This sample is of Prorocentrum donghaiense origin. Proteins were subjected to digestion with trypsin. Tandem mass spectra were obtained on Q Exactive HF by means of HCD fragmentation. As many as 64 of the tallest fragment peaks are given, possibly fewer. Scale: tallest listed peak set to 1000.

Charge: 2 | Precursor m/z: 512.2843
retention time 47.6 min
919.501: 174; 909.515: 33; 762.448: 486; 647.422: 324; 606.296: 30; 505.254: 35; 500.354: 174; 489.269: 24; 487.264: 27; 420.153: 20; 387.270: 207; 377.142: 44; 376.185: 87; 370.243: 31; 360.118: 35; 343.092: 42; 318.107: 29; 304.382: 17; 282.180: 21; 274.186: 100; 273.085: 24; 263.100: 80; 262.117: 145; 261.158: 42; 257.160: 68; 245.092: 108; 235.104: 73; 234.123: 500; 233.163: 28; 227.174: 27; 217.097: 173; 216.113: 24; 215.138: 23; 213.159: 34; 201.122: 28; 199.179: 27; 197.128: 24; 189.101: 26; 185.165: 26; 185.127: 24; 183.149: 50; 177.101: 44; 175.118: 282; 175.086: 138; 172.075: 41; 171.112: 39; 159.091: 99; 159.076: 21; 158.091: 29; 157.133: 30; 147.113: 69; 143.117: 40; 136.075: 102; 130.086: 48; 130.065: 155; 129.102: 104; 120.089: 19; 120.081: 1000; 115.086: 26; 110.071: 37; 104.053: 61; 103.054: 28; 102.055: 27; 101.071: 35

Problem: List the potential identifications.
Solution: NFDFLIVR
Assignment confidence: almost certain

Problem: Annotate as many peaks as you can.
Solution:
- 120.081: F immonium
- 158.091: y1-NH3
- 175.118: y1
- 185.165: int IV-CO
- 199.179: int LI-CO
- 213.159: int IV
- 227.174: int LI
- 233.163: int FL-CO
- 234.123: a2
- 245.092: b2-NH3
- 257.160: y2-NH3
- 261.158: int FL
- 262.117: b2
- 263.100: int FD
- 274.186: y2
- 360.118: b3-NH3
- 370.243: y3-NH3
- 376.185: int DFL
- 377.142: b3
- 387.270: y3
- 489.269: int DFLI
- 500.354: y4
- 647.422: y5
- 762.448: y6
- 909.515: y7

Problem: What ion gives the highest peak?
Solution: The annotation at m/z 120.081 is F immonium, which stands for the immonium ion of phenylalanine.

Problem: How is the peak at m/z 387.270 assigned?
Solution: m/z 387.270 represents y3, namely the last 3 residues (IVR), charge 1+.

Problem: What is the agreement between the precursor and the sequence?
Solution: The theoretical m/z is 512.2847, which gives an error of -0.8 ppm.

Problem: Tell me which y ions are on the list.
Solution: y1, y2, y3, y4, y5, y6 and y7.